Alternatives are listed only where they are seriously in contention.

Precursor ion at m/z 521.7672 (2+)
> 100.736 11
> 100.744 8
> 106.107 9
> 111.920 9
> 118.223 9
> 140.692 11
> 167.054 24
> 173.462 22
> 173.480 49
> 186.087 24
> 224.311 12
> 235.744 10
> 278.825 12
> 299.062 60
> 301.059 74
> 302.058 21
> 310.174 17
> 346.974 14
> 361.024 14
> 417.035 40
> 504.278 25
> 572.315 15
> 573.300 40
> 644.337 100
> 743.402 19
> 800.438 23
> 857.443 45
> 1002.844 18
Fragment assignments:
573.300  y7
644.337  y8
743.402  y9
857.443  y10
186.087  b2
Top hit: GQNVAGGTGPGK (0.90)
Modifications: none; Calculated monoisotopic mass: 1041.5203 Da; Precursor mass error: -0.5 ppm; Cleavages seen: 4 of 11; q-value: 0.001; Protein's organism: Schizosaccharomyces japonicus; Precursor neutral mass: 1041.520 Da; Residues whose order the peaks leave open: G1-Q2, G6-K12

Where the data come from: Sample from Schizosaccharomyces japonicus. The protein sample was treated with trypsin for digestion. The instrument was Orbitrap Fusion, and the fragmentation method was HCD.